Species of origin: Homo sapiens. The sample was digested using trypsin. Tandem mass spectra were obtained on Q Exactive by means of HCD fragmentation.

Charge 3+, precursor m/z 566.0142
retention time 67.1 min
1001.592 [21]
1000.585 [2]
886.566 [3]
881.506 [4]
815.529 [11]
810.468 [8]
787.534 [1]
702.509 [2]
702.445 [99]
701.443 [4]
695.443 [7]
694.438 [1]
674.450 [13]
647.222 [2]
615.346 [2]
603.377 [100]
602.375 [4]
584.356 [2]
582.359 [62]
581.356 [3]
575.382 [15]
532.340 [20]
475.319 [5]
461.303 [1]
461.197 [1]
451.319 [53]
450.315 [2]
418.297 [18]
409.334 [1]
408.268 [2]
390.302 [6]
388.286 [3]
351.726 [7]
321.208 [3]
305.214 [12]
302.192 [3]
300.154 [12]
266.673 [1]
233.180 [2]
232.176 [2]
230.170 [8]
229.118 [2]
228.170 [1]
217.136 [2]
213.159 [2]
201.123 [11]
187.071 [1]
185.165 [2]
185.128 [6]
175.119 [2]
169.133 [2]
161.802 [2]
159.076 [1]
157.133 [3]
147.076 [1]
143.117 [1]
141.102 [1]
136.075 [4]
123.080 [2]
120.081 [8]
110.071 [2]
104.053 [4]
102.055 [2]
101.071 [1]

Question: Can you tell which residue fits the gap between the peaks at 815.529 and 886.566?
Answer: The two peaks differ by 71.037; this matches alanine (A), residue mass 71.037.

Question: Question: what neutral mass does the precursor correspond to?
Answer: Mass (neutral) 1695.021 Da, computed as (m/z − 1.00728) × 3.

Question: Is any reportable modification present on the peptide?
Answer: Yes, it is modified: a TMTpro tag on the N-terminus and a TMTpro tag on K11.

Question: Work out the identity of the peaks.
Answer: 451.319 (y1+ +K[TMTpro]), 582.359 (y2+ +M), 695.443 (y3+ +I), 810.468 (y4+ +D), 881.506 (y5+ +A), 418.297 (b1+ +[TMTpro]-L), 475.319 (b2+ +G), 532.340 (b3+ +G), 603.377 (b4+ +A), 702.445 (b5+ +V), 815.529 (b6+ +L), 886.566 (b7+ +A), 1001.592 (b8+ +D), 390.302 (a1+), 575.382 (a4+), 674.450 (a5+), 787.534 (a6+), 157.133 (int(LA-CO)), 159.076 (int(AD-CO)), 185.128 (int(LA)), 185.165 (int(VL-CO)), 187.071 (int(AD)), 201.123 (int(DI-CO)), 213.159 (int(VL)), 229.118 (int(DI)), 300.154 (int(LAD)), 104.053 (imm M), 305.214 (cleaved tag)

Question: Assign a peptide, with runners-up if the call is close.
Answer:
#1 [TMTpro]-LGGAVLADIMK[TMTpro]: 99%

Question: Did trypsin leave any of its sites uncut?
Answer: Count: 0.

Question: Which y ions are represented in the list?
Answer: y1, y2, y3, y4 and y5.

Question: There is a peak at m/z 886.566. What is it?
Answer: m/z 886.566 is b7+: the first 7 residues (LGGAVLA), charge 1+.